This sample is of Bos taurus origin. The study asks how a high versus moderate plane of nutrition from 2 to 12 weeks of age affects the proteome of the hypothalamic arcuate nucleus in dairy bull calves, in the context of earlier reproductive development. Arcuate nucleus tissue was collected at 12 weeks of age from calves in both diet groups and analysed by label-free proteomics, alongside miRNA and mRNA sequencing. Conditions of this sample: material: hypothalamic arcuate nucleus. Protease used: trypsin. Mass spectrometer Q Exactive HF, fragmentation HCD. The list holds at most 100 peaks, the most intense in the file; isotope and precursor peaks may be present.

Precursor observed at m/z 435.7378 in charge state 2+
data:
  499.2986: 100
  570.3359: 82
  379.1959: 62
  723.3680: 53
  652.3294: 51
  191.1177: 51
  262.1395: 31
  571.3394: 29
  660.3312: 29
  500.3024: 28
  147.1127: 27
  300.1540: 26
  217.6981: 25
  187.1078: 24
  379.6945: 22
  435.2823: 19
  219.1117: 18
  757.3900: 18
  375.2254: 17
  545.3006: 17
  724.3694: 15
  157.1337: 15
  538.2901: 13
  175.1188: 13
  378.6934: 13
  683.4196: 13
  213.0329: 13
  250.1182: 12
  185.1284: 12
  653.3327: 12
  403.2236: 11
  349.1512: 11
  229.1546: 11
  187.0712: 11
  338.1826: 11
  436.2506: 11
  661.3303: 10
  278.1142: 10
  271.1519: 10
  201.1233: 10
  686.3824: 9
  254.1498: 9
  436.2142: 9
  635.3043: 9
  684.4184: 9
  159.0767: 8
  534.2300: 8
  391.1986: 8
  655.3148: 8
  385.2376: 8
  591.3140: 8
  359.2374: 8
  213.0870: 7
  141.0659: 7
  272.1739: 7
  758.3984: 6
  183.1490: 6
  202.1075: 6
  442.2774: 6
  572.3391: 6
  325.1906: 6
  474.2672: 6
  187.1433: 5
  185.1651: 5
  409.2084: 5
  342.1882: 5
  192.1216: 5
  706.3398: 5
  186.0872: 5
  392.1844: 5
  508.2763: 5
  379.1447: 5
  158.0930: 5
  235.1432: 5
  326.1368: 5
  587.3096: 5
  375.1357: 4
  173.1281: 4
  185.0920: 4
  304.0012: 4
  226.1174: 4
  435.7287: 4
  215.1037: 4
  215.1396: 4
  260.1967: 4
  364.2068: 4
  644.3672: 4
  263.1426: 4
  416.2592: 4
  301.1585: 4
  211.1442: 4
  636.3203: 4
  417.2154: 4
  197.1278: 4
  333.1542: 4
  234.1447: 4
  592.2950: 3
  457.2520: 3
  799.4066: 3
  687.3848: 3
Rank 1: LPDADLAR
Probability: 0.90
PTMs: none
Calculated monoisotopic mass: 869.4607 Da
Explained intensity: 16%
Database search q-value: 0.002
Source protein: Oxidation resistance protein 1 (NCOA7, F1MP72)
Protein positions: 190-197
Neutral mass: 869.461 Da
Identified fragments: 379.1959 y7 2+ | 660.3312 y6 | 379.6945 y7 2+ M+1 | 757.3900 y7 | 545.3006 y5 | 175.1188 y1 | 661.3303 y6 M+1 | 359.2374 y3 | 758.3984 y7 M+1 | 183.1490 a2 | 474.2672 y4 | 158.0930 y1-NH3 | 211.1442 b2
Another precursor seems to contribute: FANYIDK (2+), giving 147.1127 y1 | 219.1117 b2 | 262.1395 y2 | 333.1542 b3 | 375.2254 y3 | 538.2901 y4 | 652.3294 y5 | 723.3680 y6